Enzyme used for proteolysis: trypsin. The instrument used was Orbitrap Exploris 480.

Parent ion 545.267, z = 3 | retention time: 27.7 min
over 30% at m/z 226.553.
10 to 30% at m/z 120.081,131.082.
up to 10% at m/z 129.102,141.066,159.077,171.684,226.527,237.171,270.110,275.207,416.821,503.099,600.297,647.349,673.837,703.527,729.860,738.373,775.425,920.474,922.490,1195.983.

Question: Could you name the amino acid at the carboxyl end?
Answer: K (lysine).

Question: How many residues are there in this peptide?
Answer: The peptide has 13 residues.

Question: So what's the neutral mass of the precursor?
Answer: First m/z − 1.00728, then × 3: 1632.779 Da.

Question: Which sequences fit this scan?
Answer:
* GTEFNYFKENEKK: firm

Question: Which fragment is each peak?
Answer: y2 (275.207) | y6 (775.425) | y7 (922.490) | y9++ (600.297) | y10++ (673.837) | y11++ (738.373) | b2 (159.077) | y1-H2O (129.102) | y11-NH3++ (729.860) | b2-H2O (141.066) | b3-H2O (270.110) | a2 (131.082) | imm F (120.081)

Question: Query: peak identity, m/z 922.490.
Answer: m/z 922.490 = y7; the last 7 residues (FKENEKK), charge 1+.

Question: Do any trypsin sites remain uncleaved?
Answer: 2 found, after K8 and K12.